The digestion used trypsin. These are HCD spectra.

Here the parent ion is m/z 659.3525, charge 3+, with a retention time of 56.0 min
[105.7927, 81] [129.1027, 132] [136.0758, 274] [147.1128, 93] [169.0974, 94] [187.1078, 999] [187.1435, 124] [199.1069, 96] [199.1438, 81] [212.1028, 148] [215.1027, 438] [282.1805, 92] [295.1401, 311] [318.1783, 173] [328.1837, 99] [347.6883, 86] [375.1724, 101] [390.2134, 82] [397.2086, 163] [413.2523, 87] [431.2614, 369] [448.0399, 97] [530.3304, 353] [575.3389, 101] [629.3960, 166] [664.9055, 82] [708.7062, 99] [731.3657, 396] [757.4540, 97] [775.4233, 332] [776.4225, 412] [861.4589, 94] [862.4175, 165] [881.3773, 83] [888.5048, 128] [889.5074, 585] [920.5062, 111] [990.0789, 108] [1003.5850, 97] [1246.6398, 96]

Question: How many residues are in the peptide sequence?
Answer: It has 19 residues.

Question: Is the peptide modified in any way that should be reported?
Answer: No modification to report.

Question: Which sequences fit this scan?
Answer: DVLSVVNSGGQYQVVIGNK (high)

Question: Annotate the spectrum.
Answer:
- 147.1128: y(1)
- 318.1783: y(3)
- 431.2614: y(4)
- 530.3304: y(5)
- 629.3960: y(6)
- 757.4540: y(7)
- 920.5062: y(8)
- 215.1027: b(2)
- 328.1837: b(3)
- 129.1027: y(1)-H2O
- 413.2523: y(4)-H2O
- 397.2086: b(4)-H2O
- 187.1078: a(2)
- 199.1438: internal VV
- 136.0758: imm. Y

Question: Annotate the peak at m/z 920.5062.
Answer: Ion y(8) is the peak at m/z 920.5062: the last 8 residues (YQVVIGNK), charge 1+.

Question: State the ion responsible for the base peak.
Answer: m/z 187.1078, ion a(2), the first 2 residues (DV), charge 1+, minus CO.

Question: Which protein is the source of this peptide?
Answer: PTS system, beta-glucoside-specific IIABC component, bglF5 (bglF5, Q184X5), residues 50 to 68.